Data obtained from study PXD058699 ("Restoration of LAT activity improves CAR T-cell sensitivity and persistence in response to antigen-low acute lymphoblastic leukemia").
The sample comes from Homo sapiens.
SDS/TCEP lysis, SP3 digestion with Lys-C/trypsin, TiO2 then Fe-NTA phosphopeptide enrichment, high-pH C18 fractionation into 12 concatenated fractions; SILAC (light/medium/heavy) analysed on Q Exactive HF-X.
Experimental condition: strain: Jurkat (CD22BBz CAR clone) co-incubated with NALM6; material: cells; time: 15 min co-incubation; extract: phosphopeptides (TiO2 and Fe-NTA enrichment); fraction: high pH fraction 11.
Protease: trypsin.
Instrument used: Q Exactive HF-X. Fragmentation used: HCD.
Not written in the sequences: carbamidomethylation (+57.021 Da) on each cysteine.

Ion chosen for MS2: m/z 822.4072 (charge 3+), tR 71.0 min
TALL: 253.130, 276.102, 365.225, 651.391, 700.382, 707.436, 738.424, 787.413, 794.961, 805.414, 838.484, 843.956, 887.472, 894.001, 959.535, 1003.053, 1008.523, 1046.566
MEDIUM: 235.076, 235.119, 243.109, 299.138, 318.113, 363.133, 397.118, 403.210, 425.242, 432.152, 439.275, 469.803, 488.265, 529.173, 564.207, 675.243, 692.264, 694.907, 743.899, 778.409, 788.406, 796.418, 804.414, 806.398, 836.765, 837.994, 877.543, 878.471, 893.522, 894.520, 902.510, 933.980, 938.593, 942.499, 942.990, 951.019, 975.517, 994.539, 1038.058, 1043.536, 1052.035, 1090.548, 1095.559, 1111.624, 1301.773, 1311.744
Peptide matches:
1. AGM(+15.99)SSNQSISSPVLDAVPR(+6.02)T(+79.97)PSR(+6.02), 95%
Mods: oxidation on M3, a heavy SILAC label on R19, phosphorylation on T20 and a heavy SILAC label on R23
Molecular formula: C85[13C]12H166N31O39PS
Calculated monoisotopic mass: 2464.1820 Da
Intensity explained: 81%
Bond coverage: 13 of 22
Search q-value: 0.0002
Protein match: Serine/arginine repetitive matrix protein 2 (SRRM2, Q9UQ35)
Precursor neutral mass: 2464.200 Da
Residues the ladder does not order: A1-M3, P12-L14, A16-V17, P18-T20, P21-R23
Identified fragments: 235.076 is internal-M(+15.99)S, 243.109 is internal-NQ, 276.102 is b3, 299.138 is b4-CH4SO, 363.133 is b4, 365.225 is y3, 403.210 is y6^2, 425.242 is internal-PVLD, 432.152 is b5-H2O, 439.275 is y8-H3PO4^2, 488.265 is y8^2, 564.207 is b6, 651.391 is y12-H3PO4^2, 675.243 is b7-NH3, 692.264 is b7, 694.907 is y13-H3PO4^2, 700.382 is y12^2, 707.436 is y6-H3PO4, 738.424 is y14-H3PO4^2, 743.899 is y13^2, 778.409 is y14-H2O^2, 787.413 is y14^2, 794.961 is y15-H3PO4^2, 805.414 is y6, 838.484 is y16-H3PO4^2, 843.956 is y15^2, 877.543 is y8-H3PO4, 878.471 is y16-H2O^2, 887.472 is y16^2, 902.510 is y17-H3PO4^2, 942.499 is y17-H2O^2, 942.990 is y17-NH3^2, 959.535 is y18-H3PO4^2, 975.517 is y8, 1003.053 is y19-H3PO4^2, 1008.523 is y18^2, 1043.536 is y19-NH3^2, 1046.566 is y20-H3PO4^2, 1052.035 is y19^2, 1090.548 is y9, 1095.559 is y20^2, 1301.773 is y12-H3PO4